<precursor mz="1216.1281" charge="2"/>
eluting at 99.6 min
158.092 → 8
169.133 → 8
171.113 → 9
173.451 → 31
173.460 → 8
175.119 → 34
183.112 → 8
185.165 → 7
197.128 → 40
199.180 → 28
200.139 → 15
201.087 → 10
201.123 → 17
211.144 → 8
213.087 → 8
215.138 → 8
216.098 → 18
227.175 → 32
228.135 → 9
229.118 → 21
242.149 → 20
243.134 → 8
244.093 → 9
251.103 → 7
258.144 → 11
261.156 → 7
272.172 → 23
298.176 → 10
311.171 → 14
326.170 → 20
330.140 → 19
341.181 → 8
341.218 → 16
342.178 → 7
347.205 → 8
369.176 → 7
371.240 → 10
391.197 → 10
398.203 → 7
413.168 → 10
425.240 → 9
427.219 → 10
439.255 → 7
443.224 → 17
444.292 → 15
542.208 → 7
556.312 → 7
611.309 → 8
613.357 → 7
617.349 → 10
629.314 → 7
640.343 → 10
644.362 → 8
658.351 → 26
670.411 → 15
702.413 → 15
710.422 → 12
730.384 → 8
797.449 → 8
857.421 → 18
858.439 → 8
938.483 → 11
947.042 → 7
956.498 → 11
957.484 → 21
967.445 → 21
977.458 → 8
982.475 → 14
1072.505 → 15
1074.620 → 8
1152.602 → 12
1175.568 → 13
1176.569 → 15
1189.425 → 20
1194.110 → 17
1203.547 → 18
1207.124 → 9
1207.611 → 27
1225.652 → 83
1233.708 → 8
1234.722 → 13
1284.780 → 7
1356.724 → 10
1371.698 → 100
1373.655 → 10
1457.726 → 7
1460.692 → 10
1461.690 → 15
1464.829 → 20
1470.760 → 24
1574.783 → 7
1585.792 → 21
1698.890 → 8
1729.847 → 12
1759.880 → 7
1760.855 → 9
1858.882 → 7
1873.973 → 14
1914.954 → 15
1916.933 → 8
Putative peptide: TNNIIVGQNEDLFRDELIATR, probability 0.90
Share of listed intensity explained: 15%; Residues the ladder does not order: T1-N2, V6-D11, L12-D15, A19-T20
Annotation:
mz,ion
175.12,y1
347.21,y3
702.41,y6
617.35,y10(2+)
938.48,y16(2+)
216.10,b2
330.14,b3
443.22,b4
556.31,b5
1729.85,b15
1858.88,b16
158.09,y1-17
730.38,y12-18(2+)
1574.78,y13-17
1207.12,prec-18(2+)
1207.61,prec-17(2+)

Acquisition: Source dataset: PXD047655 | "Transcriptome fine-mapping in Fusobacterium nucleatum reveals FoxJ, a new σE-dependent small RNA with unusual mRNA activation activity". Species of origin: Fusobacterium nucleatum subsp. nucleatum ATCC 23726. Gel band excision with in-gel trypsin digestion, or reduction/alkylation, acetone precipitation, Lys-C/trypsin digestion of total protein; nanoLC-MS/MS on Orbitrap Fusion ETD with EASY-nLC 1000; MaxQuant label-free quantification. The sample: strain: ATCC 23726; material: cells; genome: NZ_CP028109.1. Protease: trypsin. The instrument in this experiment was Orbitrap Fusion; ions were fragmented by HCD.